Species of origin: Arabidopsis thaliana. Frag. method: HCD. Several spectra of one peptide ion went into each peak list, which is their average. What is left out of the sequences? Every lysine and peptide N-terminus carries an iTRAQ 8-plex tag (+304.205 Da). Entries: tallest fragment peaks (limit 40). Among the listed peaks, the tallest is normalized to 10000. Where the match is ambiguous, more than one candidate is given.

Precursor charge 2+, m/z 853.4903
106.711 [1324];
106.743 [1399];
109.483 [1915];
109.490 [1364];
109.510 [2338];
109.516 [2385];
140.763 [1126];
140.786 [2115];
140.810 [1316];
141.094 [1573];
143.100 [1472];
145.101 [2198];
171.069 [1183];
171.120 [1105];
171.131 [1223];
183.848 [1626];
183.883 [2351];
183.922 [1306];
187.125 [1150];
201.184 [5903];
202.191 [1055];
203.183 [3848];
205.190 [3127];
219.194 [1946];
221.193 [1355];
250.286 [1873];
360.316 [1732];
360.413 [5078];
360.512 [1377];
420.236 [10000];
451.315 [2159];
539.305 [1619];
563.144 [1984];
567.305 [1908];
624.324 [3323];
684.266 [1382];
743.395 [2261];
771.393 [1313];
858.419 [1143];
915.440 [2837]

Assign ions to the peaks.
451.32 y1 | 420.24 b1 | 567.31 b2 | 624.32 b3 | 771.39 b4 | 858.42 b5 | 915.44 b6 | 539.31 a2 | 743.40 a4

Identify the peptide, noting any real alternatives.
1. DFGFSGILGGK [confident]

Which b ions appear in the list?
b1, b2, b3, b4, b5 and b6.

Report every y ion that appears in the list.
y1.

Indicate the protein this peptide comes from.
Pectin acetylesterase 11 (PAE11, Q9FH82), residues 93 to 103 (shared; other genes: 1).

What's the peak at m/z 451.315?
Assignment for m/z 451.315: y1, i.e. the last residue (K), charge 1+.